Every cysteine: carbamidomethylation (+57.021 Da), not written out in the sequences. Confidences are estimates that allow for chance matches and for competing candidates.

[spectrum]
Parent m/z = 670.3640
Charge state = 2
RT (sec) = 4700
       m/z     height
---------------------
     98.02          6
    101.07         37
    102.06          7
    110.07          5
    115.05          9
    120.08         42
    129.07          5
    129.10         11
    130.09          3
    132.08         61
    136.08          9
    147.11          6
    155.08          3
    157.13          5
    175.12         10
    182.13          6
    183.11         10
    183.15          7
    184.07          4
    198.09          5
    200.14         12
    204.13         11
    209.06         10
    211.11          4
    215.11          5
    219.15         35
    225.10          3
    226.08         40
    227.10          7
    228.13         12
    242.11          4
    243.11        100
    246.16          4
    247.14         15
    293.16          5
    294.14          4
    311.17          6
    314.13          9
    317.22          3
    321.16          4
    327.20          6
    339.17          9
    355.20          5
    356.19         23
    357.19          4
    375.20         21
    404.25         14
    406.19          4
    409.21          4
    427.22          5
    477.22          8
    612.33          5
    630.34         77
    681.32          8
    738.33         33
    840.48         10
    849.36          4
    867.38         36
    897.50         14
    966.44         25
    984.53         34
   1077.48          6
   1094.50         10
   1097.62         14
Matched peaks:
y1 +K	147.11
y2 +G	204.13
y3 +L	317.22
y4 +S	404.25
y6 +PE	630.34
y8 +PI	840.48
y9 +G	897.50
y10 +S	984.53
y11 +I	1097.62
b2 +NQ	243.11
b3 +I	356.19
y1-H2O	129.10
y1-NH3	130.09
y6-H2O	612.33
b2-H2O	225.10
b2-NH3	226.08
b3-NH3	339.17
a2	215.11
GP internal	155.08
PE internal	227.10
SGP internal	242.11
PES internal	314.13
ISGP internal	355.20
IPES internal	427.22
imm(Q)	101.07
imm(E)	102.06
Putative IDs:
1) NQISGPIPESLGK 99%
Theoretical neutral mass: 1338.7143 Da
Share of listed intensity explained: 50%
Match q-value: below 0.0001
Observed mass: 1338.713 Da
Residues the ladder does not order: N1-Q2, P6-I7, P8-E9
Probable co-eluting peptide: FVQVEGGFACAR, charge 2, m/z 670.82; its peaks: y1 175.12, y2 246.16, b2 247.14, b3 375.20, y3 406.19, y4 477.22, y6 681.32, y7 738.33, y8 867.38, y9 966.44, y10 1094.50

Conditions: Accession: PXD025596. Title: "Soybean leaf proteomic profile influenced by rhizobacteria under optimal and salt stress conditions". The analysed material came from Glycine max. Recorded for this sample: material: leaf; setting: growth chamber, vermiculite; time: 28 days after planting. Peptides were generated by digestion with trypsin. What were the spectra measured on? Q Exactive HF.